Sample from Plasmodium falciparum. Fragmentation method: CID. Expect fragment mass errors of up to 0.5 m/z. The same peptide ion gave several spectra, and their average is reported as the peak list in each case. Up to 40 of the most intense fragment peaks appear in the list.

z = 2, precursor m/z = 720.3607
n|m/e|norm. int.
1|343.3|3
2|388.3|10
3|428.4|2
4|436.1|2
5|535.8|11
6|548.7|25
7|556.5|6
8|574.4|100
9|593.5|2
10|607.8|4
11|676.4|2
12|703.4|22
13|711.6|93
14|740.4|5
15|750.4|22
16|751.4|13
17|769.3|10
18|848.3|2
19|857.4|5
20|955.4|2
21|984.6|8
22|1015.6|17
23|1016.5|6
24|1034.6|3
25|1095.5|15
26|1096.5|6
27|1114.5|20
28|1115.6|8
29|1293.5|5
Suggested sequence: LNVEQTT(ph)GEIKK (confidence 60%); else LNVEQT(ph)TGEIKK (confidence 40%)
Too few site-determining ions to place the modification firmly.
Explained peaks (first sequence):
574.4	y5
711.6	parent-H2O²⁺
1114.5	y10-H3PO4
1015.6	y9-H3PO4
1095.5	y9-H2O
388.3	y3
1115.6	y10-H3PO4+i
984.6	y8
1016.5	y9-H3PO4+i
1293.5	b11
1034.6	b9-H2O
848.3	b7-H2O
428.4	a4